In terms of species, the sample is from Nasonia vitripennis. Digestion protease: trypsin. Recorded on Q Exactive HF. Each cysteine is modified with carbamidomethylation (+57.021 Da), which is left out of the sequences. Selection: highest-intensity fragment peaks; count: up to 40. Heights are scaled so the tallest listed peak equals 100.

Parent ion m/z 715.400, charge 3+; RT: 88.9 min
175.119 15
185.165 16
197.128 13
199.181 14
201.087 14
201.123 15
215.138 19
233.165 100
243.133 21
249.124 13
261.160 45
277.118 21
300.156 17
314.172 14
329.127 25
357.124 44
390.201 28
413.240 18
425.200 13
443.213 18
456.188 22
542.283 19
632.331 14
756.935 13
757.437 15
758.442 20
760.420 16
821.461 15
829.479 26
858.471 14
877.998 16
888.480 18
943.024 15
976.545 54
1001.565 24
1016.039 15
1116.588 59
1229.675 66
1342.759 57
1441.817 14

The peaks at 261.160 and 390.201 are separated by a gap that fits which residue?
They sit 129.041 apart, and that matches glutamate (E) (residue mass 129.043).

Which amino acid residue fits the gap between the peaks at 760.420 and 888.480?
The gap amounts to 128.060; the matching residue is glutamine (Q) at residue mass 128.059.

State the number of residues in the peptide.
18 residues long.

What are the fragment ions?
* 201.09 = int(EA)
* 215.14 = int(EL-CO)
* 233.17 = a2
* 243.13 = int(EL)
* 249.12 = int(FE-CO)
* 261.16 = b2
* 277.12 = int(FE)
* 300.16 = int(EAV)
* 314.17 = int(LEA)
* 390.20 = b3
* 413.24 = int(LEAV)
* 443.21 = int(ELEA)
* 632.33 = b5
* 756.94 = y13^2+
* 757.44 = y13^2+ isotope
* 760.42 = y6
* 821.46 = y14^2+
* 878.00 = y15^2+
* 888.48 = y7
* 1001.57 = y8
* 1116.59 = y9
* 1229.68 = y10
* 1342.76 = y11
* 1441.82 = y12

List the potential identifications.
IFELEAVIIDLQENLKEK
Probability correct: 99%

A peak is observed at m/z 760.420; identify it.
m/z 760.420, ion y6, the last 6 residues (ENLKEK), charge 1+.

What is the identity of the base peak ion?
The m/z 233.165 peak is a2, meaning the first 2 residues (IF), charge 1+, minus CO.

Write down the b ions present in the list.
b2, b3 and b5.

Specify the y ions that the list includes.
y6, y7, y8, y9, y10, y11, y12, y13, y14 and y15.